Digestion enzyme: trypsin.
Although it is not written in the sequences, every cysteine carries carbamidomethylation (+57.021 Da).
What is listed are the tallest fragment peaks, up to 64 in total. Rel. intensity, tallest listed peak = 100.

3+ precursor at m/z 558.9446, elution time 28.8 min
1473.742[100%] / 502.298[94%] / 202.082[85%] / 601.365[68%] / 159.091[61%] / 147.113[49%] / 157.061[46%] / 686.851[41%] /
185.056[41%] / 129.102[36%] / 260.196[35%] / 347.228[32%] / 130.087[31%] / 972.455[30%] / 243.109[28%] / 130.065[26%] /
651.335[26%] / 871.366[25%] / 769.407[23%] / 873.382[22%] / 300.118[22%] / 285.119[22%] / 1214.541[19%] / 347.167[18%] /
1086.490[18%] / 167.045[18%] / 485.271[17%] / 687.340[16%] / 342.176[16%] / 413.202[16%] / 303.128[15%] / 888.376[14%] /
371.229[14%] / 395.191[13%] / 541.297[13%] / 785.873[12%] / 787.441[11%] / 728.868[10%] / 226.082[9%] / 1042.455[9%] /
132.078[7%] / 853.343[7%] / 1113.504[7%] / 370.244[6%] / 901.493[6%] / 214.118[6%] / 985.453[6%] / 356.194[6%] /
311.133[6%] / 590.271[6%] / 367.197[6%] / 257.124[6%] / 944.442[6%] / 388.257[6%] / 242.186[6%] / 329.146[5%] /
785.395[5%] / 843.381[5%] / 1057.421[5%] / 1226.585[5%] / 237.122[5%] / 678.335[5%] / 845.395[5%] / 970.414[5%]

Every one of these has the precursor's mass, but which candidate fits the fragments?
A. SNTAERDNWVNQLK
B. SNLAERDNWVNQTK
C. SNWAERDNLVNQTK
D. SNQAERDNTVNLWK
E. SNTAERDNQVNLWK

Answer: A
How many b and y ions match? 13 for A, 4 for B, 4 for C, 3 for D and 9 for E.

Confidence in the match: 0.99
Fragment assignments: y1 at 147.113 | y2 at 260.196 | y3 at 388.257 | y4 at 502.298 | y5 at 601.365 | y6 at 787.441 | y7 at 901.493 | y10++ at 651.335 | y11++ at 686.851 | y12 at 1473.742 | b2 at 202.082 | b3 at 303.128 | b8 at 888.376 | y1-H2O at 129.102 | y1-NH3 at 130.087 | y2-H2O at 242.186 | y3-H2O at 370.244 | y3-NH3 at 371.229 | y4-NH3 at 485.271 | y11-NH3++ at 678.335 | y12-NH3++ at 728.868 | y13-H2O++ at 785.395 | y13-NH3++ at 785.873 | b2-NH3 at 185.056 | b3-H2O at 285.119 | b8-NH3 at 871.366 | b9-NH3 at 1057.421 | internal VN at 214.118 | internal NQ at 243.109 | internal VNQ at 342.176 | internal NQL at 356.194 | immonium W at 159.091